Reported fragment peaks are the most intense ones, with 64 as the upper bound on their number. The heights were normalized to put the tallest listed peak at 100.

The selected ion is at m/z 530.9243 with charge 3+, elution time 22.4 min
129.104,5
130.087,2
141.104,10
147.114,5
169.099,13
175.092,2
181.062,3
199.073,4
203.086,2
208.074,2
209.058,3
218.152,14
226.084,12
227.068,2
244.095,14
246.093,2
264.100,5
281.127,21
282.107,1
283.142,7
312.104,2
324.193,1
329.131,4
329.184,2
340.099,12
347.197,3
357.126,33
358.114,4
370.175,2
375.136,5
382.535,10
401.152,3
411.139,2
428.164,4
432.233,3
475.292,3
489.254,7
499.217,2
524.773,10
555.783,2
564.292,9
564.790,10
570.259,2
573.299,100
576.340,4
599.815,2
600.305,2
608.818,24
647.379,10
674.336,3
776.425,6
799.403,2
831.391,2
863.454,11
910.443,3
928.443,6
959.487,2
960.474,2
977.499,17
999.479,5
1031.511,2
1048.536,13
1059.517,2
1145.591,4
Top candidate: ENMAPANSEATKEAK [99%]
Modified residues: none
Formula: C64H107N19O26S
Calculated monoisotopic mass: 1589.7355 Da
Explained intensity: 81%
Bonds covered: 13 of 14
Protein match: Rab11 family-interacting protein 1 (RAB11FIP1, Q6WKZ4)
Protein positions: 410-424
Organism: Homo sapiens
Ions assigned:
  147.11 y1
  218.15 y2
  347.20 y3
  475.29 y4
  576.34 y5
  647.38 y6
  324.19 y6^2
  776.43 y7
  863.45 y8
  432.23 y8^2
  977.50 y9
  489.25 y9^2
  1048.54 y10
  524.77 y10^2
  1145.59 y11
  573.30 y11^2
  608.82 y12^2
  674.34 y13^2
  244.10 b2
  375.14 b3
  129.10 y1-H2O
  130.09 y1-NH3
  329.18 y3-H2O
  959.49 y9-H2O
  960.47 y9-NH3
  1031.51 y10-NH3
  564.29 y11-H2O^2
  564.79 y11-NH3^2
  599.82 y12-H2O^2
  600.31 y12-NH3^2
  226.08 b2-H2O
  227.07 b2-NH3
  357.13 b3-H2O
  358.11 b3-NH3
  428.16 b4-H2O
  141.10 internal AP-CO
  169.10 internal AP
  175.09 internal MA-CO
  203.09 internal MA
  246.09 internal NM
  283.14 internal PAN
  370.18 internal PANS
  499.22 internal PANSE
  570.26 internal PANSEA

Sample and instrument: The sample under study is from Homo sapiens. Peptides were produced with trypsin as the protease. Ion dissociation was performed by HCD.